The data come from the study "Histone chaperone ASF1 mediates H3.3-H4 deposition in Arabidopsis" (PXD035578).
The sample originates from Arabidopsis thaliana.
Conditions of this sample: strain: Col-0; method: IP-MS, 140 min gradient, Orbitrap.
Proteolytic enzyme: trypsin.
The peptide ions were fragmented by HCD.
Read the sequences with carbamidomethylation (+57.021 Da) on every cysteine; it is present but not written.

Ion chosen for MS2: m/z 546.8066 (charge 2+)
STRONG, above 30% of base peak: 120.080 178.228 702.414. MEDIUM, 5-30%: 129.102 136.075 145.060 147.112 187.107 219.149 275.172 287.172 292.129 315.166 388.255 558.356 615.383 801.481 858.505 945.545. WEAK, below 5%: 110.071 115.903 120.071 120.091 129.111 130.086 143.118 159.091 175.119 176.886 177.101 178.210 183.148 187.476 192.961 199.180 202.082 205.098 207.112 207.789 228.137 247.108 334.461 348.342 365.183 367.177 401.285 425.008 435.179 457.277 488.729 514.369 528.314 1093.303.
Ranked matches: {"SGFVSGGLLGAK": "secure"}
Mods: none
Formula: C49H81N13O15
Monoisotopic mass: 1091.5975 Da
Precursor mass error: +1.0 ppm
Matched intensity: 59%
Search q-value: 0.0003
Measured neutral mass: 1091.599 Da
Stretches of unproven order: S1-G2, G7-L8, G10-A11
Peaks accounted for:
immonium F: 120.080
y1-H2O: 129.102
y1-NH3: 130.086
b2: 145.060
y1: 147.112
internal GF-CO: 177.101
internal VS: 187.107
internal SGG: 202.082
internal GF: 205.098
y3: 275.172
b3: 292.129
internal SGGL: 315.166
y4: 388.255
y6: 558.356
y7: 615.383
y8: 702.414
y9: 801.481